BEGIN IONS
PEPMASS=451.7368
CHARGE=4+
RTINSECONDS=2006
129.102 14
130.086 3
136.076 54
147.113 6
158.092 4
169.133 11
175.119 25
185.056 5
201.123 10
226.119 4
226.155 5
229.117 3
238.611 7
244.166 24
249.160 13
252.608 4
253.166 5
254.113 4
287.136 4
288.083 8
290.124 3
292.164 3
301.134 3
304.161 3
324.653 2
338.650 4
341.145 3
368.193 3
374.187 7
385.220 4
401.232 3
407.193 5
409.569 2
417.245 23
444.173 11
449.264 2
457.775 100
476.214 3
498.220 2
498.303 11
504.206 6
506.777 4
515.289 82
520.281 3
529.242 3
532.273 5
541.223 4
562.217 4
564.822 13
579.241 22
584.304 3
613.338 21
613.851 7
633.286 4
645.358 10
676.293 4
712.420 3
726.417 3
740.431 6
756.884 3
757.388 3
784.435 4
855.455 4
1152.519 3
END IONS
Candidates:
1) YKDD[Carbamidomethyl]PVDLRLDIER [moderate]
2) YKD[Carbamidomethyl]DPVDLRLDIER [very low]
Protein match: Thyroid hormone receptor-associated protein 3 (THRAP3, Q9Y2W1) | Organism: Homo sapiens | Measured neutral mass: 1802.918 Da
Identified fragments under the best match: 175.119 y1; 304.161 y2; 417.245 y3; 532.273 y4; 645.358 y5; 401.232 y6^2; 457.775 y7^2; 515.289 y8^2; 564.822 y9^2; 756.884 y12^2; 292.164 b2; 407.193 b3; 579.241 b4; 290.124 b4^2; 676.293 b5; 338.650 b5^2; 158.092 y1-NH3; 287.136 y2-NH3; 784.435 y6-NH3; 449.264 y7-NH3^2; 506.777 y8-NH3^2; 562.217 b4-NH3; 201.123 internal-DL-CO; 229.117 internal-DL; 288.083 internal-DD[Carbamidomethyl]; 385.220 internal-DLR; 498.303 internal-DLRL; 136.076 imm(Y); 757.388 y12^2 iso1

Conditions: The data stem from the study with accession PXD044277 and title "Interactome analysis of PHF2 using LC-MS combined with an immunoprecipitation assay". Biological source: Homo sapiens. Experimental condition: strain: HepG2; material: cells; genotype: overexpression of Flag/SBP-tagged PHF2; extract: anti-Flag affinity pull-down; treatment: bait: Flag/SBP-PHF2. Protease used: trypsin. The mass spectrometer used was Q Exactive, with HCD as the fragmentation method.